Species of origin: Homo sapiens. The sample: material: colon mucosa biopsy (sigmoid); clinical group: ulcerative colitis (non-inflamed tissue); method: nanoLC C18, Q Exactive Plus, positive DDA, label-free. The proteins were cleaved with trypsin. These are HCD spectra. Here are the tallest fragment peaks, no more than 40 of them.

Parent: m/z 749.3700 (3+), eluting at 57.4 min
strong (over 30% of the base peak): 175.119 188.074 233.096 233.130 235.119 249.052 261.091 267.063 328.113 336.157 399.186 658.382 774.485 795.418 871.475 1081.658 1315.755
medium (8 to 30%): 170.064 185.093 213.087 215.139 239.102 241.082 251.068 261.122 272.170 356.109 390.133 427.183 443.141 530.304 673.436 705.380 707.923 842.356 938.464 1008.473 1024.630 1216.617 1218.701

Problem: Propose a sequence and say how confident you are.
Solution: MEEDPDDVPHGHITSLAVKR
Match confidence: confident

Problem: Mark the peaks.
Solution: {"y1": 175.119, "int(DP-28)": 185.093, "int(DP)": 213.087, "int(IT)": 215.139, "a2": 233.096, "int(PH)": 235.119, "b2": 261.091, "int(DPD)": 328.113, "b3": 390.133, "int(PDDV)": 427.183, "int(DPDD)": 443.141, "y12^2": 658.382, "y6": 673.436, "y13^2": 707.923, "y7": 774.485, "y16^2": 871.475, "y9": 1024.630, "y10": 1081.658, "y11": 1218.701, "y12": 1315.755}

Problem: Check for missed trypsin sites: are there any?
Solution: 1; cleavage was missed after K19.

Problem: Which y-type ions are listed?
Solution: y1, y6, y7, y9, y10, y11, y12, y13 and y16.